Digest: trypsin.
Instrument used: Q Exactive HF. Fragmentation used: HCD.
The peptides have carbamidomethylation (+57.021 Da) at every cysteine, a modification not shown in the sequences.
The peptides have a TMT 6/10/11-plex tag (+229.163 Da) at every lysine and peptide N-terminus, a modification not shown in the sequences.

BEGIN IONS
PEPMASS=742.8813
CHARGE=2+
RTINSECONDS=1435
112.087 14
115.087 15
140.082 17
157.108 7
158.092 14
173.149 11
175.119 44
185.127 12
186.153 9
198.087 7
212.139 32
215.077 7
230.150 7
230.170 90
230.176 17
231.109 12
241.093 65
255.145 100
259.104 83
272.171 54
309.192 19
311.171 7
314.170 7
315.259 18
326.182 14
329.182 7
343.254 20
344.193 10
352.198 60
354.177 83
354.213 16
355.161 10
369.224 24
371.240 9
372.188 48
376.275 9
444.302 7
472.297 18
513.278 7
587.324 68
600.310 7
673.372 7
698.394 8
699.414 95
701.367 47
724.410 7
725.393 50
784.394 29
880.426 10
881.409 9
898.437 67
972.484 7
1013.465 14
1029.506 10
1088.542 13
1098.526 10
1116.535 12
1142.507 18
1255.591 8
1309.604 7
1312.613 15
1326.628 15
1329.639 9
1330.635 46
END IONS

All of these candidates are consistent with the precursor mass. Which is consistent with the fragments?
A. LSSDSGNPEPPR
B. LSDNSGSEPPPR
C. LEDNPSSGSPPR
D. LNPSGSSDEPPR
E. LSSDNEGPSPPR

Answer C: LEDNPSSGSPPR. Matched fragment ions of the b and y series: 6 for A, 6 for B, 16 for C, 7 for D and 7 for E.

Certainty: firm
Labelled peaks: 175.119 (y1) | 272.171 (y2) | 369.224 (y3) | 513.278 (y5) | 600.310 (y6) | 784.394 (y8) | 898.437 (y9) | 1013.465 (y10) | 1142.507 (y11) | 343.254 (b1) | 472.297 (b2) | 587.324 (b3) | 701.367 (b4) | 972.484 (b7) | 1029.506 (b8) | 1116.535 (b9) | 157.108 (y1-H2O) | 158.092 (y1-NH3) | 255.145 (y2-NH3) | 352.198 (y3-NH3) | 880.426 (y9-H2O) | 881.409 (y9-NH3) | 1098.526 (b9-H2O) | 315.259 (a1) | 444.302 (a2) | 673.372 (a4) | 1088.542 (a9) | 112.087 (imm(R-NH3)) | 230.170 (cleaved tag)